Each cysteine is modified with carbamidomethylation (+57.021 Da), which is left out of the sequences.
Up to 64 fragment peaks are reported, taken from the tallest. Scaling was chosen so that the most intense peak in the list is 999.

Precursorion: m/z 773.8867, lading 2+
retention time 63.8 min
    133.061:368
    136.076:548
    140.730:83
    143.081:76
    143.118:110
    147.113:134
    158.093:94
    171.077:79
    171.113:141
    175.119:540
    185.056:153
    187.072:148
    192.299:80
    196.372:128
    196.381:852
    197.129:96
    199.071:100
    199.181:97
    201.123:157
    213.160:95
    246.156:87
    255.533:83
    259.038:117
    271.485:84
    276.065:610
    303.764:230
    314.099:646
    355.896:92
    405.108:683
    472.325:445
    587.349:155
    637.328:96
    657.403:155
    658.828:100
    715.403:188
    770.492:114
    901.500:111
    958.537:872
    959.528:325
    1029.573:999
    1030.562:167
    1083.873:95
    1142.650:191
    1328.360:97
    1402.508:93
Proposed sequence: DCELAGSVQDLLAR [0.90]
PTMs: only the fixed ones | Molecular formula: C63H107N19O24S | From protein: Tenascin-N (TNN, A0A9L0RQL3) | Species: Equus caballus | Precursor neutral mass: 1545.759 Da
Ions assigned: y10 at 1029.573, y9 at 958.537, b3 at 405.108, b2 at 276.065, y1 at 175.119, y4 at 472.325, y11 at 1142.650, y6 at 715.403, y5 at 587.349, y8 at 901.500, y1-17 at 158.093, y2 at 246.156

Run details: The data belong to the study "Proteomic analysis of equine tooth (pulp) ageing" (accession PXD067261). Sample species: Equus caballus. Enzyme used for proteolysis: trypsin. The peptides were measured on Q Exactive HF.